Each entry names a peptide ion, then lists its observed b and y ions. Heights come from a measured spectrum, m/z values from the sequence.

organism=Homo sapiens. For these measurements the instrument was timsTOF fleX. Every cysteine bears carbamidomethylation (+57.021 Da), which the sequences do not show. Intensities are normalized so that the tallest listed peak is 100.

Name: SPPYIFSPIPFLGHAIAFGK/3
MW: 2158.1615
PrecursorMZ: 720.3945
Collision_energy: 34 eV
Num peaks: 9
792.393 100 b7+
812.930 45 b15++
857.988 19 y16++
913.525 18 y9+
939.519 34 y17++
988.046 54 y18++
1002.529 37 b9+
1060.594 18 y10+
1157.647 55 y11+

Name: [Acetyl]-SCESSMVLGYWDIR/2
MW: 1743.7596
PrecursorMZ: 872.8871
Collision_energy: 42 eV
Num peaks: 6
809.394 34 y6+
922.478 38 y7+
936.380 76 b8+
993.402 52 b9+
1021.547 100 y8+
1152.587 48 y9+

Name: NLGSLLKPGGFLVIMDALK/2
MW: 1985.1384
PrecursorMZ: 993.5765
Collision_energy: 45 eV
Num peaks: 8
690.385 73 y6+
902.538 38 y8+
937.547 16 b10+
1049.606 42 y9+
1084.615 69 b11+
1106.628 32 y10+
1260.702 100 y12+
1296.767 74 b13+

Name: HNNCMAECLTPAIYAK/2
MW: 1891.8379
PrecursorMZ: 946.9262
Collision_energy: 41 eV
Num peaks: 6
657.223 74 b5+
728.260 100 b6+
857.303 21 b7+
876.519 40 y8+
1036.550 17 y9+
1130.418 43 b9+